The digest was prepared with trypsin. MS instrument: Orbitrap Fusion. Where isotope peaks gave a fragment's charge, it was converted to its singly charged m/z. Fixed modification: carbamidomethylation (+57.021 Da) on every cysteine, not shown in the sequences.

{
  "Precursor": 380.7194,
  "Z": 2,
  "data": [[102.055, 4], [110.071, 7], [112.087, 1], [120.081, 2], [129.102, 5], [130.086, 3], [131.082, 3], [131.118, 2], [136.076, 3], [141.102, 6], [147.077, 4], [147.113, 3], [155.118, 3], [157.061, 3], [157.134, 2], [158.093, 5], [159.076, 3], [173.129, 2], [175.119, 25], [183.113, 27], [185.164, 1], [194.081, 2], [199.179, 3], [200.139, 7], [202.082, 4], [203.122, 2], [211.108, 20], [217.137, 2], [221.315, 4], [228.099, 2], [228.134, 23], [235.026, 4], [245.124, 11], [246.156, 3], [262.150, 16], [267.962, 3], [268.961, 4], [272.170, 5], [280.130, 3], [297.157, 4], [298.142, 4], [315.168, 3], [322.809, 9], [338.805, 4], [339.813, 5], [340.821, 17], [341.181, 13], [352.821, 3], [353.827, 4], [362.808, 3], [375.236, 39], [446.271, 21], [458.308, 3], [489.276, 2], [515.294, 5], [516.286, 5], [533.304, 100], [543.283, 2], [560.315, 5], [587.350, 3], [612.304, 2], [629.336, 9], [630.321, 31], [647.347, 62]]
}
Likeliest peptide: LNSAISR
Estimated probability: 99%
Also possible: none close
Mods: none | Monoisotopic mass: 759.4239 Da | Bonds covered: 6 of 6 | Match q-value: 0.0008 | Neutral mass: 759.424 Da
Fragment ions: 175.119 (y1) | 262.150 (y2) | 375.236 (y3) | 446.271 (y4) | 533.304 (y5) | 647.347 (y6) | 228.134 (b2) | 315.168 (b3) | 158.093 (y1-17) | 245.124 (y2-17) | 515.294 (y5-18) | 629.336 (y6-18) | 630.321 (y6-17) | 211.108 (b2-17) | 297.157 (b3-18) | 298.142 (b3-17) | 200.139 (a2) | 131.082 (internal SA-28) | 159.076 (internal SA) | 202.082 (internal NS) | 112.087 (immonium R-17)